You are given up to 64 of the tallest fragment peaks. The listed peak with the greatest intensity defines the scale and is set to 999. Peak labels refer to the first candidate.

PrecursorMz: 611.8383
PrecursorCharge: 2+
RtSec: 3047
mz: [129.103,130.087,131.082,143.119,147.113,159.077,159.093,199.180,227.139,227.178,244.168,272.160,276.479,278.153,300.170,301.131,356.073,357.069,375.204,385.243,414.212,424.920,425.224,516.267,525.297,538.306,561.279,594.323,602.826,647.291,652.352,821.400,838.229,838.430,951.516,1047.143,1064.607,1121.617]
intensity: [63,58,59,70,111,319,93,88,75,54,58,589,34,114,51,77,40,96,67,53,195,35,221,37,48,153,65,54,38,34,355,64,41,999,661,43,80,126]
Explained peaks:
- y1 +K, 147.113
- y2 +M, 278.153
- y3 +F, 425.224
- y4 +L, 538.306
- y5 +N, 652.352
- y6 +W, 838.430
- y7 +L, 951.516
- y8 +L, 1064.607
- y9 +G, 1121.617
- b2 +TG, 159.077
- b3 +L, 272.160
- b4 +L, 385.243
- y1-18, 129.103
- y1-17, 130.087
- y6-17, 821.400
- a2, 131.082
- a3, 244.168
- parent-18(2+), 602.826
- int LL-28, 199.180
- int LL, 227.178
- int LW, 300.170
- int WN, 301.131
- int NLF, 375.204
- int LWN, 414.212
- imm W, 159.093
Putative peptide: TGLLWNLFMK, probability 99%
Precursor mass error: +3.3 ppm
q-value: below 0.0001
Order not shown by the fragments: none

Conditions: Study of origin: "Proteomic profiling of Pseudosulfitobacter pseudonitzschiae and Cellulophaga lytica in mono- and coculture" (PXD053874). The study covers Cellulophaga lytica and Pseudosulfitobacter pseudonitzschiae. Conditions of this sample: material: cells from agar colonies; medium: RMAR agar (1.2% agar). The proteins were cleaved with trypsin. The instrument in this experiment was Orbitrap Exploris 480; ions were fragmented by HCD.